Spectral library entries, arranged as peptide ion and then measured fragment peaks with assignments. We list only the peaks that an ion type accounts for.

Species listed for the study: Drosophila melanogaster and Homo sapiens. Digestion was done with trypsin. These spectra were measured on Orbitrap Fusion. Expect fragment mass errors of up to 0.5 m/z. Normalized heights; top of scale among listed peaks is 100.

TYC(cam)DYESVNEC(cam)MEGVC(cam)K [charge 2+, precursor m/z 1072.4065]
- 129.02 (27) y1-H2O
- 147.00 (17) y1
- 237.03 (100) a2
- 265.06 (24) b2
- 289.11 (17) y2-H2O
- 307.08 (58) y2
- 425.02 (37) b3
- 463.14 (52) y4
- 540.13 (36) b4
- 574.08 (18) y5-H2O
- 703.17 (26) b5
- 814.20 (22) b6-H2O
- 883.11 (47) y7
- 1109.28 (17) y9-NH3
- 1126.30 (75) y9
- 1225.37 (26) y10
- 1312.61 (38) y11
ID confidence: very high, 99%

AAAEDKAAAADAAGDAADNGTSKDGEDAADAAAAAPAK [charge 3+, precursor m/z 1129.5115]
- 129.14 (16) y1-H2O
- 143.02 (7) b2
- 147.06 (15) y1
- 214.11 (8) b3
- 218.13 (8) y2
- 315.19 (100) y3
- 343.11 (8) b4
- 386.20 (24) y4
- 387.10 (5) y4 isotope
- 457.24 (19) y5
- 458.21 (22) b5
- 459.23 (6) b5 isotope
- 528.31 (16) y6
- 568.15 (7) b6-H2O
- 586.18 (21) b6
- 599.17 (7) y7
- 639.18 (14) b7-H2O
- 650.33 (14) b15++
- 657.24 (40) b7
- 658.12 (10) b7 isotope
- 670.26 (14) y8
- 728.22 (47) b8
- 729.14 (10) b8 isotope
- 780.08 (8) y17++
- 799.34 (8) b9
- 858.84 (10) y19++
- 870.34 (9) b10
- 916.15 (29) y20++
- 927.41 (18) y11
- 977.32 (20) y33+++ or b33+++
- 985.32 (17) b11
- 986.40 (7) b11 isotope
- 1042.24 (15) y12
- 1044.49 (43) y23++
- 1056.32 (7) b12
- 1058.44 (6) y35+++
- 1080.07 (20) b24++
- 1082.26 (18) y36+++
- 1101.90 (7) y24++
- 1123.75 (45) precursor-H2O+++
- 1127.34 (7) b13
- 1166.42 (8) b14-H2O or y26++
- 1201.74 (15) y27++
- 1228.49 (9) y14
- 1294.73 (7) y29++
- 1366.08 (9) y31++
- 1400.96 (7) y32++
ID confidence: very high, 99%